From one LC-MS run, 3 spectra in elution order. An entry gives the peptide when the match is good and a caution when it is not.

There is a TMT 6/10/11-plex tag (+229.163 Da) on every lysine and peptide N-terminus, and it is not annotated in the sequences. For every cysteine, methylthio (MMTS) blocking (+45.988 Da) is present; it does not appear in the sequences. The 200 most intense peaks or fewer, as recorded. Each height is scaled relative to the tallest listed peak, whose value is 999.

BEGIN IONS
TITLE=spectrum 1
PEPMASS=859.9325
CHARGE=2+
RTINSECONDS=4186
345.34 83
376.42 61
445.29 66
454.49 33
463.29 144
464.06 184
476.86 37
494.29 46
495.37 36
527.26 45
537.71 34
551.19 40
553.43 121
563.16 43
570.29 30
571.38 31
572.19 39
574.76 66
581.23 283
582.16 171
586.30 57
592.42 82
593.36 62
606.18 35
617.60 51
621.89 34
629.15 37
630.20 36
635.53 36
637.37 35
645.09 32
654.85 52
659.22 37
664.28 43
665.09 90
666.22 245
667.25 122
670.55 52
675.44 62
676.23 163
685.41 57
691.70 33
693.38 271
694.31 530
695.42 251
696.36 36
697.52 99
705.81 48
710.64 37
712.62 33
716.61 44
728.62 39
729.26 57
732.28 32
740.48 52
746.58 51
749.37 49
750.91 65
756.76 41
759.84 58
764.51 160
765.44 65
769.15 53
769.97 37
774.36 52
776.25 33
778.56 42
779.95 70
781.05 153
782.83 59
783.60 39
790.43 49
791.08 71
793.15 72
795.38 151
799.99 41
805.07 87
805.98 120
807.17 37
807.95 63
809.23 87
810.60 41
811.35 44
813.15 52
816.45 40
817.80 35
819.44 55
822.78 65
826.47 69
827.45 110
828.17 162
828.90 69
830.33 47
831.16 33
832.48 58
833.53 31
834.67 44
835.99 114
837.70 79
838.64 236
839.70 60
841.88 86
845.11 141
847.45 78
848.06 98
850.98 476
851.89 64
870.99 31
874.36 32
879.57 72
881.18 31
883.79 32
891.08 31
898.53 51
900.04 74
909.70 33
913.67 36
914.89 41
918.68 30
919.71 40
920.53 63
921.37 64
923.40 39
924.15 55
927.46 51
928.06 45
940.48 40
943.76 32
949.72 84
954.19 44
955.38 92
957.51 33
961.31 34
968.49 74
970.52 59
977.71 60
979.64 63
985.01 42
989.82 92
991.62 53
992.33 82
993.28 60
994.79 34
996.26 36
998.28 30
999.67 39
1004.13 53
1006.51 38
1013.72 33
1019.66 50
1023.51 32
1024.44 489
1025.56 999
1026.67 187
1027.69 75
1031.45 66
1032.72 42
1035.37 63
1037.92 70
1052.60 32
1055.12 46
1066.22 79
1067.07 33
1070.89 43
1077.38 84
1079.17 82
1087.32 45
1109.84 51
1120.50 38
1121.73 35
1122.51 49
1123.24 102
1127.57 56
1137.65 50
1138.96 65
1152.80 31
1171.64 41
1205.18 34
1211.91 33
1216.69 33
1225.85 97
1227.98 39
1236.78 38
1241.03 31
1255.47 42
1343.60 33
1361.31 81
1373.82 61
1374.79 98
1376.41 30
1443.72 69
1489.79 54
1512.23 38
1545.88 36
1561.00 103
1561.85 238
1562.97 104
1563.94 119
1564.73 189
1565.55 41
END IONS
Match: DCSLPYATESK at M+1, 99%
Monoisotopic mass: 1716.8468 Da
Bond coverage: 9 of 10
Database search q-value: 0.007
Protein match: Fibulin-1 (FBLN1, P23142)
Position in protein: 49-59
Residues whose order the peaks leave open: S10-K11
Explained peaks: b1 345.34; y2-H2O 445.29; y2 463.29; b2 494.29; b3 581.23; y3 592.42; a4 666.22; y4-H2O 675.44; b4-H2O 676.23; y4 693.38; b4 694.31; b4 13C 695.42; y5 764.51; y5 13C 765.44; y6 927.46; y7-H2O 1006.51; y7 1024.44; b7 1025.56; b7 13C 1026.67; y8 1137.65; b9 1255.47

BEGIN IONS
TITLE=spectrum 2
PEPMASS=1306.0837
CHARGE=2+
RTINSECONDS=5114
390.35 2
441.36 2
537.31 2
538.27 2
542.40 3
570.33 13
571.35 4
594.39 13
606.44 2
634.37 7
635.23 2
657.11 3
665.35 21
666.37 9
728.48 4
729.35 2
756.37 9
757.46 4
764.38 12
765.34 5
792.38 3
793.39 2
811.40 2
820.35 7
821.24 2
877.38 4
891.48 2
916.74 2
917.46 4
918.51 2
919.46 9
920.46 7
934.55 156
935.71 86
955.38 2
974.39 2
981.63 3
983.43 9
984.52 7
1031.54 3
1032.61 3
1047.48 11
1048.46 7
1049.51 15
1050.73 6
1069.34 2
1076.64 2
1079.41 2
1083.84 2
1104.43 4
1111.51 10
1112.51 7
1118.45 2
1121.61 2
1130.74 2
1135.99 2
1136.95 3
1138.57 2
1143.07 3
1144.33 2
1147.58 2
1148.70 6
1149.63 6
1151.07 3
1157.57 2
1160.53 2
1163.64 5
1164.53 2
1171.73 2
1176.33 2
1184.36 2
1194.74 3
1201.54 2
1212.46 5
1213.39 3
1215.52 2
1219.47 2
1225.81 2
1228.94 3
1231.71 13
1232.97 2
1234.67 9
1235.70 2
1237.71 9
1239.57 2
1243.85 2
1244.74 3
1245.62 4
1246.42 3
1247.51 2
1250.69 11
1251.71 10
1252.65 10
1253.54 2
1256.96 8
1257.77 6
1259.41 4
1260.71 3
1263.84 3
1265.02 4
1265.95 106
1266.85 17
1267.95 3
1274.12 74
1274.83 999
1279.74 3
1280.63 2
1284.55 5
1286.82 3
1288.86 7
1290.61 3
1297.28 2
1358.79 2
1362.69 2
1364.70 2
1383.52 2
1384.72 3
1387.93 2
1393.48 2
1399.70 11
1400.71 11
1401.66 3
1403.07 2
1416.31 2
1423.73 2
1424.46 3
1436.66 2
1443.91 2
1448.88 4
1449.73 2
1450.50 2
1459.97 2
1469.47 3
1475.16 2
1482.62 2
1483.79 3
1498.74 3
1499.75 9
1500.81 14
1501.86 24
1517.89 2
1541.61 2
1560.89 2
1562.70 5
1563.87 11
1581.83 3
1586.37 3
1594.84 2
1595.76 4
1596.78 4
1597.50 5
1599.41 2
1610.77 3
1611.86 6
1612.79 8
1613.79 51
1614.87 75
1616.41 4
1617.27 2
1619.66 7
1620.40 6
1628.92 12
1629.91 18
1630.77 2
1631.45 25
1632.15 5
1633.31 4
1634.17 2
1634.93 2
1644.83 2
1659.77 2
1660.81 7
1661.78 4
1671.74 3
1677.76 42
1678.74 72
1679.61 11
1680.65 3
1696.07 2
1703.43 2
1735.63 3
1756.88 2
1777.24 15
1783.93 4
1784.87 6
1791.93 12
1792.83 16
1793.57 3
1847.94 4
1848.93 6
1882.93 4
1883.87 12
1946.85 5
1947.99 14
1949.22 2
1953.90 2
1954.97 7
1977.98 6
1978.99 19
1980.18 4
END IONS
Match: AGM(ox)EWYQTCSNN(deam)GLVAGFQSR, 90%
Monoisotopic mass: 2610.1504 Da
Bond coverage: 2 of 20
Protein match: Dermatopontin (DPT, Q07507)
Position in protein: 98-118
Residues whose order the peaks leave open: A1-N12, G13-V15, A16-R21
Explained peaks: y6 665.35; y6 13C 666.37; y9 934.55; y9 13C 935.71; b12 1677.76

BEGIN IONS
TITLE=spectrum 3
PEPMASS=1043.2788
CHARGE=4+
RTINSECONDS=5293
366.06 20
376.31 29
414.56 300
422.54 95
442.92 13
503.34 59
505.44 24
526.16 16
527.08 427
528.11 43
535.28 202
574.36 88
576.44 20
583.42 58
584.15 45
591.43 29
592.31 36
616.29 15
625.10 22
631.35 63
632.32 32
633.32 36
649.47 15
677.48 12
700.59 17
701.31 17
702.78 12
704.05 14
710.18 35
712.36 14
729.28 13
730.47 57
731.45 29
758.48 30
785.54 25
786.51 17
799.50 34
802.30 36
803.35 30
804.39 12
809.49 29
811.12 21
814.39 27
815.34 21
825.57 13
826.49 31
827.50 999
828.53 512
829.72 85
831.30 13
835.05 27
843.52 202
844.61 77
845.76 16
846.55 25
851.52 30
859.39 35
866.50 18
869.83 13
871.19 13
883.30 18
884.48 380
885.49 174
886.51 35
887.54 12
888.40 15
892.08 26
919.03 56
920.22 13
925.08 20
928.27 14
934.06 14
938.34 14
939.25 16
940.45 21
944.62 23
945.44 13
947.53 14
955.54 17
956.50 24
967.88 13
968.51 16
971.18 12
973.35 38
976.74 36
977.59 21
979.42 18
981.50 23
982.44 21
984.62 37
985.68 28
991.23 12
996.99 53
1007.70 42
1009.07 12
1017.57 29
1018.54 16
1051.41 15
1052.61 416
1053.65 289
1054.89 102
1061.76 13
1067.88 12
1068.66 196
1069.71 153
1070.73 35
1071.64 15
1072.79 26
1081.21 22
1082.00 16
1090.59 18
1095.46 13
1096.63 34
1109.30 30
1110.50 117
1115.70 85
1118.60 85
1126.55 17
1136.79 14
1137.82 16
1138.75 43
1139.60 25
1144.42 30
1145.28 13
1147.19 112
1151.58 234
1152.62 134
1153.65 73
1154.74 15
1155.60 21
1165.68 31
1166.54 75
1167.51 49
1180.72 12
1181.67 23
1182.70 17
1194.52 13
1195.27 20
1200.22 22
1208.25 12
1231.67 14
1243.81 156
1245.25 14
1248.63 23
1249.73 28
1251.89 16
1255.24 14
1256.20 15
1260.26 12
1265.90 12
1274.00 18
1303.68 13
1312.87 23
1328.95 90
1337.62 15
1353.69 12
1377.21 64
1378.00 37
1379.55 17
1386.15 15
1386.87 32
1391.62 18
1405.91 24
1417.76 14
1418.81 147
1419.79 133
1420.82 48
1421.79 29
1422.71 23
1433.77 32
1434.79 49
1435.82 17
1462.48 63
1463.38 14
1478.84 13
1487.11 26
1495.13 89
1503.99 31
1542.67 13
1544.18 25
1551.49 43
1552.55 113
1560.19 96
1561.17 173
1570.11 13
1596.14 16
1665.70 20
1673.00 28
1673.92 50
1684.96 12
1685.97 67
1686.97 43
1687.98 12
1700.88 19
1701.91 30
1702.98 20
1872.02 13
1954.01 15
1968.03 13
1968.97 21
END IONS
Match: TGDAGPVGPP(ox)GPP(ox)GPP(ox)GPP(ox)GPPSAGFDFSFLPQPPQEK, 25%; alternatively TGDAGPVGPP(ox)GPP(ox)GPP(ox)GPPGPPSAGFDFSFLP(ox)QPPQEK, 5%
Explained peaks (top candidate): y1 376.31; y5 2+ or b7 2+ 414.56; b3 503.34; y2 505.44; y7 2+ 527.08; b4 574.36; b5 631.35; b5 13C 632.32; y3 633.32; y4 730.47; y4 13C 731.45; a7 799.50; y5 or b7 827.50; b17 2+ 843.52; b8 884.48; b8 13C 885.49; b9 981.50; y7 1052.61; y7 13C 1053.65; b11 1151.58; b11 13C 1152.62; y8 1165.68; b25 2+ 1181.67; b12 1248.63; b14 1418.81; b14 13C 1419.79; b31 2+ 1560.19; b17 1685.97; b17 13C 1686.97

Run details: The sample was taken from Homo sapiens. enzyme=trypsin. Instrument = Orbitrap Fusion Lumos; fragmentation = CID. MS2 resolution: low (0.5 m/z tolerance).